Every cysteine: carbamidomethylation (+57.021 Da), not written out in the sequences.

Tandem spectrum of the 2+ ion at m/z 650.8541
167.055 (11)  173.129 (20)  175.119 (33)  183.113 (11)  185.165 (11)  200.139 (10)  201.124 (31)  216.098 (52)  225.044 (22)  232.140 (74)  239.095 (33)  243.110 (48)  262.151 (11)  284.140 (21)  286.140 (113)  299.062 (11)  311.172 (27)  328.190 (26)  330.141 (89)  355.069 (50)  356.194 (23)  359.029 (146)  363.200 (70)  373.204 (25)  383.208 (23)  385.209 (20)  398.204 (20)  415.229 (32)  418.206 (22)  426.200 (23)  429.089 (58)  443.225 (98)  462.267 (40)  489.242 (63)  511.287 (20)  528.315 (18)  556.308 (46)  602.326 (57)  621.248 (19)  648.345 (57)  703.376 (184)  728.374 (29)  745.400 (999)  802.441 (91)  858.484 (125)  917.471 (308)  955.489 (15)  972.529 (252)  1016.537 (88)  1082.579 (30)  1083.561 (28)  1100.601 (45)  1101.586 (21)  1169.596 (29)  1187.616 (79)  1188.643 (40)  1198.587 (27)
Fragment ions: 175.119 [y1 +R]; 262.151 [y2 +S]; 363.200 [y3 +T]; 462.267 [y4 +V]; 648.345 [y5 +W]; 745.400 [y6 +P]; 373.204 [y6(2+)]; 858.484 [y7 +L]; 972.529 [y8 +N]; 1187.616 [y10 +SQ]; 201.124 [b2 +IS]; 443.225 [b4 +QN]; 556.308 [b5 +L]; 728.374 [y6-17]; 1082.579 [y9-18]; 1083.561 [y9-17]; 183.113 [b2-18]; 311.172 [b3-18]; 426.200 [b4-17]; 173.129 [a2]; 415.229 [a4]; 528.315 [a5]; 216.098 [internal SQ]; 243.110 [internal QN]; 284.140 [internal PW]; 330.141 [internal SQN]; 356.194 [internal QNL]; 383.208 [internal PWV]
Peptide candidates: {"ISQNLPWVTSR": 0.99}
PTMs: none; Precursor mass error: +0.1 ppm; Matched intensity: 59%; Bonds covered: 10 of 10; Measured neutral mass: 1299.694 Da; Order not fixed by the main ion series: none

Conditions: Species in the dataset: Spodoptera frugiperda and Trichoplusia ni. The sample: strain: High Five; material: cells; extract: tryptic peptides, high pH reversed-phase prefractionated; method: MaxQuant Andromeda peak list, HCD FTMS. The peptides result from digestion with trypsin. Where isotope peaks gave a fragment's charge, it was converted to its singly charged m/z.